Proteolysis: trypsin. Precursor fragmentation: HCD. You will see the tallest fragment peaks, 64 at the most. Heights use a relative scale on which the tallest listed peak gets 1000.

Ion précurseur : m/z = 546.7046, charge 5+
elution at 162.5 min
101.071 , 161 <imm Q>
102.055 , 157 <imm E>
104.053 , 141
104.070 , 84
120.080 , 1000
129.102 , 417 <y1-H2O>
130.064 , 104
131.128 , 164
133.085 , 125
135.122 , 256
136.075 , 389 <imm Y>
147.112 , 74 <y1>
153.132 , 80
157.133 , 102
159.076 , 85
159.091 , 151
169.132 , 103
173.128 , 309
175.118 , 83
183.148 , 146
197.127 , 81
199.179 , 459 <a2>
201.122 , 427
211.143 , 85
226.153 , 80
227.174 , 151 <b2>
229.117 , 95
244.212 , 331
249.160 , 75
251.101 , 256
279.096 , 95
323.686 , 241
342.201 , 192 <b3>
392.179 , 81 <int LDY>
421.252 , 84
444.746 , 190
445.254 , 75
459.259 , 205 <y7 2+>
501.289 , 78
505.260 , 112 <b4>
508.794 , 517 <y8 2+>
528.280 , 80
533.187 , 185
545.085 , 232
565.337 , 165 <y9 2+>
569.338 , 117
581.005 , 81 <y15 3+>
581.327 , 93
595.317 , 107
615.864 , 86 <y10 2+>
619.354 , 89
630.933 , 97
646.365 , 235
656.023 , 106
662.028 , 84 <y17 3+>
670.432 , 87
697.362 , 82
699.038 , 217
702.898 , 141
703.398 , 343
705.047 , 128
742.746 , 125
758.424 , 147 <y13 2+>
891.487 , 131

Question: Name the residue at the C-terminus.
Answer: That is lysine (K).

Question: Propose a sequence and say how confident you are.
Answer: LLDYLQENPKGLDTLVESIRREK - 0.99